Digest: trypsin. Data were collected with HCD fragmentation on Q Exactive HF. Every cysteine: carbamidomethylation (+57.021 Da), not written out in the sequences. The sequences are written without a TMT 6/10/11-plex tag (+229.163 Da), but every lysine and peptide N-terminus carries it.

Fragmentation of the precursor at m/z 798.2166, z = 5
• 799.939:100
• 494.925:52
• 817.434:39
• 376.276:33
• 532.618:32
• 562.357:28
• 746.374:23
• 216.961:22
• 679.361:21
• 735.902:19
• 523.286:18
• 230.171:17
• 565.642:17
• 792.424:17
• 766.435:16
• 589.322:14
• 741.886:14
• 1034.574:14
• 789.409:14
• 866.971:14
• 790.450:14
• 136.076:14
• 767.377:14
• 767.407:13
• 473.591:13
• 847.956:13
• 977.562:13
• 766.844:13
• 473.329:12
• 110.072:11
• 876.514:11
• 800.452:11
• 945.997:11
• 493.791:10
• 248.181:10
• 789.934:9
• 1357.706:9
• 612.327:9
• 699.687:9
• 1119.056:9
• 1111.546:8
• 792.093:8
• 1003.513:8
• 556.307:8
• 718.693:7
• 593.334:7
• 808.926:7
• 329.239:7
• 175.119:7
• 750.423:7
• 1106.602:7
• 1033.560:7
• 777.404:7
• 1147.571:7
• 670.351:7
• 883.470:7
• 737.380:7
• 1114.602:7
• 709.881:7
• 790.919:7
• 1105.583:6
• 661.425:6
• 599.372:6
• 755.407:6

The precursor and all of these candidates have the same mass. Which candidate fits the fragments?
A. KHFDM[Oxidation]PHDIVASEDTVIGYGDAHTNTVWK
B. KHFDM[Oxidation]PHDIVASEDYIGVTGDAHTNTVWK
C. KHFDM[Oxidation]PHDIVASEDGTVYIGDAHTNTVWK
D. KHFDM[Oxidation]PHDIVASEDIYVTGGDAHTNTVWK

Final answer: C, KHFDM[Oxidation]PHDIVASEDGTVYIGDAHTNTVWK.

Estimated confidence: 99%
Interpreted peaks: {"y1": 376.276, "y2": 562.357, "y3": 661.425, "y5": 876.514, "y6": 977.562, "y7": 1114.602, "y8^2": 593.334, "y10": 1357.706, "y10^2": 679.361, "y11^2": 735.902, "y12^2": 817.434, "y13^2": 866.971, "y15^2": 945.997, "y16^2": 1003.513, "y18^2": 1111.546, "b4^2": 493.791, "b8^2": 741.886, "b8^3": 494.925, "b9^3": 532.618, "b10^2": 847.956, "b10^3": 565.642, "b11^2": 883.470, "b11^3": 589.322, "b14^3": 699.687, "b15^3": 718.693, "y10-H2O^2": 670.351, "y12-NH3^2": 808.926, "b9-H2O^2": 789.409, "b16-H2O^2": 1119.056, "imm. H": 110.072, "imm. Y": 136.076, "whole tag": 230.171}